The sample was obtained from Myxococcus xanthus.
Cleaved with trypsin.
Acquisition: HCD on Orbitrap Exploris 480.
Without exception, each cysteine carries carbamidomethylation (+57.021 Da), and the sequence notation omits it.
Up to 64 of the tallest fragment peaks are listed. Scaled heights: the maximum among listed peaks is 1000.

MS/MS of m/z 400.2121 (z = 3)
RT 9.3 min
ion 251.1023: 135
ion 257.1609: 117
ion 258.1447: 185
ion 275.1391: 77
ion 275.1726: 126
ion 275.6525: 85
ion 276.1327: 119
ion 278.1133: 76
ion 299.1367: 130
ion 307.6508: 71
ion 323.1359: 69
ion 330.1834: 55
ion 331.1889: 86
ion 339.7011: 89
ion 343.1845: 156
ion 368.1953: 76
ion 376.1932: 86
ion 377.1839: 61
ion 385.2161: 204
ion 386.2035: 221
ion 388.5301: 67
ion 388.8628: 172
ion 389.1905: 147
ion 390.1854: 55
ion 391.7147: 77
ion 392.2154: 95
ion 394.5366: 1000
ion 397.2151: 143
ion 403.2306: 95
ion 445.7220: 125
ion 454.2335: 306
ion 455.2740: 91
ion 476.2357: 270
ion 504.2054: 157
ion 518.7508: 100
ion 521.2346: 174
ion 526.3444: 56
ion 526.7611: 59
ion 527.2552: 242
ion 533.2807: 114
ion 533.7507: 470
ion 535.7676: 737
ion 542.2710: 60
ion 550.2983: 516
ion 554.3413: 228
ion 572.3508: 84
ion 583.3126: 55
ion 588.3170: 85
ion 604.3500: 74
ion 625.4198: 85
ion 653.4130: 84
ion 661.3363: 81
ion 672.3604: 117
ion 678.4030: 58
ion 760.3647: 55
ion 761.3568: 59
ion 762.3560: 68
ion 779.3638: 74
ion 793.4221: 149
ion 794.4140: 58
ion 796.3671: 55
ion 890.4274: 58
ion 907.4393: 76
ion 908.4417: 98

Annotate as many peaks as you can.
{"257.16": "y2-H2O", "258.14": "y2-NH3", "275.14": "b2-NH3", "275.17": "y2", "275.65": "y4^2", "276.13": "int FQ", "278.11": "int YN", "331.19": "y5-NH3^2", "339.70": "y5^2", "386.20": "y3-NH3", "390.19": "b6-NH3^2", "394.54": "parent-NH3^3", "397.22": "y6^2", "403.23": "y3", "445.72": "y7-NH3^2", "454.23": "y7^2", "504.21": "b4-NH3", "521.23": "b4", "526.76": "b8^2", "527.26": "y8-NH3^2", "533.28": "y4-NH3", "535.77": "y8^2", "550.30": "y4", "678.40": "y5", "779.36": "b6-NH3", "793.42": "y6", "890.43": "y7-NH3", "907.44": "b7-NH3"}

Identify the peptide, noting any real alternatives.
KYNDKFQQK
Estimated confidence: 0.99

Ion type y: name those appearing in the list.
y2, y3, y4, y5, y6, y7 and y8.

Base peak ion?
m/z: 394.5366 | Ion: parent-NH3^3 | Description: the whole peptide after loss of ammonia